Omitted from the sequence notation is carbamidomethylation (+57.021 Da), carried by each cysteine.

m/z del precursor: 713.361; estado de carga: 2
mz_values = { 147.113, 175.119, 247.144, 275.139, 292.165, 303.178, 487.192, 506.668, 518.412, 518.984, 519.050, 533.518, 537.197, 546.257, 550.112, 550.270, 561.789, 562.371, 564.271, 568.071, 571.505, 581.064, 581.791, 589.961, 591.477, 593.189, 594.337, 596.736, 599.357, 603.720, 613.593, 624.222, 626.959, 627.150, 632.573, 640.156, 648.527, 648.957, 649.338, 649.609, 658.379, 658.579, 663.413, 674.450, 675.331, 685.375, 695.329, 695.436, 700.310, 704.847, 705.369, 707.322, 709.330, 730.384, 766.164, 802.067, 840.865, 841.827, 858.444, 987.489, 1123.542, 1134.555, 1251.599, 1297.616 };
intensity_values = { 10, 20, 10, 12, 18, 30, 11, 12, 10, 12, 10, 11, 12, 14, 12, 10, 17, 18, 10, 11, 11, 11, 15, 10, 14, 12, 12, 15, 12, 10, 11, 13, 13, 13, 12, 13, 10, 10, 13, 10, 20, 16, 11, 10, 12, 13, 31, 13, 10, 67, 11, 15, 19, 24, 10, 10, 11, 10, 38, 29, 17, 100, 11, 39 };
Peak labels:
175.12,y1
303.18,y2
730.38,y6
858.44,y7
987.49,y8
1134.56,y9
1297.62,y10
292.17,b2
1123.54,b9
1251.60,b10
275.14,b2-NH3
550.27,b4-H2O
704.85,precursor-NH3^2+
First choice: KYFEQGQLEQR, probability 99%
Chemical formula: C63H96N18O20; Theoretical neutral mass: 1424.7048 Da; Bonds covered: 7 of 10; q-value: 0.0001; Organism: Toxoplasma gondii; Residues the ladder does not order: G6-E9

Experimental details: Taxonomy: Toxoplasma gondii ME49. Proximity-labelling proteomics in Toxoplasma gondii to map protein neighbourhoods of the inner conoid. CF5-TurboID samples were compared with cytosolic TurboID controls, and N- and C-terminal ICAT TurboID fusions were compared with matching controls, with two to three biological replicates each. The digesting enzyme was trypsin.